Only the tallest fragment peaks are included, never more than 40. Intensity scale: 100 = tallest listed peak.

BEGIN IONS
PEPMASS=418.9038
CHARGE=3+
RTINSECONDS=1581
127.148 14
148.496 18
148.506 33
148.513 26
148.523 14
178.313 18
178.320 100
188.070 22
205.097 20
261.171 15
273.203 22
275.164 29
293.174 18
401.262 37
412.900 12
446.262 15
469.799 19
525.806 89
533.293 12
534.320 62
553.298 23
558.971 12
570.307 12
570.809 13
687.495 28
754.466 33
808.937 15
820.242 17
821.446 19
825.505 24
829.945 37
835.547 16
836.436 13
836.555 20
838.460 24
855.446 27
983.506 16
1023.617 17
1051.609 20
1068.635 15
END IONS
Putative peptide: VRQAPGKALEW
Est. probability: 99%
Lower-ranked matches: n/a
Chemical formula: C57H91N17O15; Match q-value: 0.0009; Source protein: Immunoglobulin alpha-2 heavy chain (P0DOX2); Position in protein: 37-47; Measured neutral mass: 1253.690 Da; Stretches of unproven order: A4-K7
Interpreted peaks: y1 (205.10), c2 (273.20), c3 (401.26), precursor-H2O(3+) (412.90), c9(2+) (469.80), b10(2+) (525.81), c10(2+) (534.32), z10(2+) (570.31), z10(2+) M+1 (570.81), c7 (754.47), c8 (825.51), z8 (855.45), z9 (983.51)

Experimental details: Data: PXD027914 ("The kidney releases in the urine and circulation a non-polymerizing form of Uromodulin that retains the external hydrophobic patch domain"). Organism of origin: Homo sapiens. Conditions of this sample: method: Orbitrap Fusion Lumos, chymotrypsin digest, EThcD. Enzyme: chymotrypsin. Fragmentation was done with EThcD.